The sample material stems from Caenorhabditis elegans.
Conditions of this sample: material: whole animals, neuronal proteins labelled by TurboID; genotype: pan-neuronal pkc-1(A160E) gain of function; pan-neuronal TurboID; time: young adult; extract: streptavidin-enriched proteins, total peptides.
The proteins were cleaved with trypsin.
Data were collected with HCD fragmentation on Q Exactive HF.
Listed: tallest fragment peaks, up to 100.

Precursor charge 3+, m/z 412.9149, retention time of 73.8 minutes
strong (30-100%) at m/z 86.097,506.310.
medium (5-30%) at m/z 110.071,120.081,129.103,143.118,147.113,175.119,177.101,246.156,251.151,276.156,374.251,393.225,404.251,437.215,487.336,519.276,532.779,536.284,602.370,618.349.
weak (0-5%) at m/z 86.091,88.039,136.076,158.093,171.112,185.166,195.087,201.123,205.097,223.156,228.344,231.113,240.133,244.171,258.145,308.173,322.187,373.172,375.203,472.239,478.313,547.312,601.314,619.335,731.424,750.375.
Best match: HLAALLVDKEK
Match probability: 0.99
Molecular formula: C56H97N15O16 | Calculated mass: 1235.7238 Da | Mass error: -0.7 ppm | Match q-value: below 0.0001 | Source protein: Probable delta-1-pyrroline-5-carboxylate synthase (alh-13, P54889) | Measured neutral mass: 1235.723 Da | Residues the ladder does not order: H1-L2
Fragment assignments: 86.097 is L/I immonium, 88.039 is D immonium, 110.071 is H immonium, 129.103 is y1-H2O, 147.113 is y1, 223.156 is a2, 251.151 is b2, 258.145 is y2-H2O, 276.156 is y2, 322.187 is b3, 373.172 is int DKE, 393.225 is b4, 404.251 is y3, 472.239 is int VDKE, 478.313 is a5, 506.310 is b5, 519.276 is y4, 618.349 is y5, 731.424 is y6